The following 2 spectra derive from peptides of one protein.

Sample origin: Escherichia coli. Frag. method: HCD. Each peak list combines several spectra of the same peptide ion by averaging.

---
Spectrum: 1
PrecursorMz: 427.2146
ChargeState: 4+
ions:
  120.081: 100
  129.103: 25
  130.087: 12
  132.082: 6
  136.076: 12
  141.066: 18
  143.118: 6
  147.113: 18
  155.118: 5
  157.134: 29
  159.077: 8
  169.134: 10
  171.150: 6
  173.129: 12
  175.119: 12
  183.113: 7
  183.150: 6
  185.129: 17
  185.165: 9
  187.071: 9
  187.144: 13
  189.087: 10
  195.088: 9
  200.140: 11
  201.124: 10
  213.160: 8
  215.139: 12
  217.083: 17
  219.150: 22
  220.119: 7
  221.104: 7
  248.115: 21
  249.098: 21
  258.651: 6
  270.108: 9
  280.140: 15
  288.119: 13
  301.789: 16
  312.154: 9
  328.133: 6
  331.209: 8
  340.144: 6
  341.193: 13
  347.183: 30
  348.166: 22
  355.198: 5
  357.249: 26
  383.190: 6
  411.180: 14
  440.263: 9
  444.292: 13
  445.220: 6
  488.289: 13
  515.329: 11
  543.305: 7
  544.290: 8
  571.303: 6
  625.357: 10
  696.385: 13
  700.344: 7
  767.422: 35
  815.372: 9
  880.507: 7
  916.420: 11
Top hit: Q[Gln->pyro-Glu]HVPVFVTDEMVGHK
Reliability: confident
Ions assigned:
| m/z | ion |
|---|---|
| 120.08 | imm F |
| 129.10 | y1-H2O |
| 130.09 | y1-NH3 |
| 147.11 | y1 |
| 221.10 | a2 |
| 249.10 | b2 |
| 341.19 | y3 |
| 348.17 | b3 |
| 440.26 | y4 |
| 445.22 | b4 |
| 544.29 | b5 |
| 571.30 | y5 |
| 700.34 | y6 |
| 815.37 | y7 |
| 916.42 | y8 |

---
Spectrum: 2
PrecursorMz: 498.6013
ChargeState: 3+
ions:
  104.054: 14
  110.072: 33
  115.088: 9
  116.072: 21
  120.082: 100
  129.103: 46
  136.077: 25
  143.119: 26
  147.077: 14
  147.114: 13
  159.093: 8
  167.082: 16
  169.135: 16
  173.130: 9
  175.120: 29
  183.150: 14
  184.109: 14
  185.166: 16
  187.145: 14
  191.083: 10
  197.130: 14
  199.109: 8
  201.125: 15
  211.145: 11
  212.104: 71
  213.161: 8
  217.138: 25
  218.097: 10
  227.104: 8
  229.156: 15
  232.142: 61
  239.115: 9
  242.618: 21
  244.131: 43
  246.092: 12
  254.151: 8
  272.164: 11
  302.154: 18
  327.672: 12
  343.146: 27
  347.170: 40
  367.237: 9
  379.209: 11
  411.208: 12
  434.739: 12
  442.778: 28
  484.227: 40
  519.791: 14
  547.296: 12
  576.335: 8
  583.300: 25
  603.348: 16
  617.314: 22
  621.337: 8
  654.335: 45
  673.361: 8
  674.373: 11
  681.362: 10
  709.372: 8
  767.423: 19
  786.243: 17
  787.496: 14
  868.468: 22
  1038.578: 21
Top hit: PNMIGLTIAVHN[Deamidated]GR
Reliability: confident
Ions assigned:
| m/z | ion |
|---|---|
| 104.05 | imm M |
| 110.07 | imm H |
| 175.12 | y1 |
| 184.11 | a2 |
| 212.10 | b2 |
| 218.10 | int. NM-CO |
| 232.14 | y2 |
| 242.62 | y4(2+) |
| 246.09 | int. NM |
| 254.15 | int. GLT-H2O |
| 272.16 | int. GLT |
| 302.15 | int. MIG |
| 327.67 | y6(2+) |
| 343.15 | b3 |
| 347.17 | y3 |
| 434.74 | y8(2+) |
| 484.23 | y4 |
| 519.79 | y10(2+) |
| 576.34 | y11(2+) |
| 583.30 | y5 |
| 654.34 | y6 |
| 709.37 | b7-H2O |
| 767.42 | y7 |
| 868.47 | y8 |
| 1038.58 | y10 |

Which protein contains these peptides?
Small ribosomal subunit protein uS19 (rpsS, P0A7U3).

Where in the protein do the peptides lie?
PNMIGLTIAVHNGR (42-55), QHVPVFVTDEMVGHK (56-70).

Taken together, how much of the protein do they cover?
The peptides include 29 of the 92 residues of the protein (32%).